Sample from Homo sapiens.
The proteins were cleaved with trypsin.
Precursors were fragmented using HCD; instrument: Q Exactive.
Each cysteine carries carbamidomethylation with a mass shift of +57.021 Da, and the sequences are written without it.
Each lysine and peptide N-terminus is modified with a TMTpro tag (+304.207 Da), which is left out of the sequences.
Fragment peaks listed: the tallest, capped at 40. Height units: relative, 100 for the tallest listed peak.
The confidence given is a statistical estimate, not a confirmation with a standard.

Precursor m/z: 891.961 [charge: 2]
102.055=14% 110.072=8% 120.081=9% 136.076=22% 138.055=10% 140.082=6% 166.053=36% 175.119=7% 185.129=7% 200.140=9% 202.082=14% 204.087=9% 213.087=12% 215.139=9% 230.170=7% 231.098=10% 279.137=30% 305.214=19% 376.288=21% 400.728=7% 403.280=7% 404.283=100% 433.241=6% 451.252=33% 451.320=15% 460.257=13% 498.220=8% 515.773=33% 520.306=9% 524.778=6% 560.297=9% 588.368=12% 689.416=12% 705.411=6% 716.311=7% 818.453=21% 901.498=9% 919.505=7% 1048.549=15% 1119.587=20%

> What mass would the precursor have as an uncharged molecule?
By the relation M = (m/z − 1.00728) × 2, M is 1781.907 Da.

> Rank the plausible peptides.
- VPSTETEALASNLM(ox) (confidence 0.99)

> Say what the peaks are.
166.053 y1, 279.137 y2, 404.283 b1, 588.368 b3, 689.416 b4, 818.453 b5, 919.505 b6, 1048.549 b7, 1119.587 b8, 215.139 y2-CH4SO, 901.498 b6-H2O, 376.288 a1, 185.129 AL internal, 202.082 SN internal, 213.087 TE-H2O internal, 231.098 TE internal, 102.055 imm E, 305.214 cleaved tag

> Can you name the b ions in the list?
b1, b3, b4, b5, b6, b7 and b8.

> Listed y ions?
y1 and y2.

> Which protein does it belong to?
Rab GDP dissociation inhibitor alpha (GDI1, P31150), residues 119 to 132.

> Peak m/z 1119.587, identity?
Peak m/z 1119.587 -> b8: the first 8 residues (VPSTETEA), charge 1+.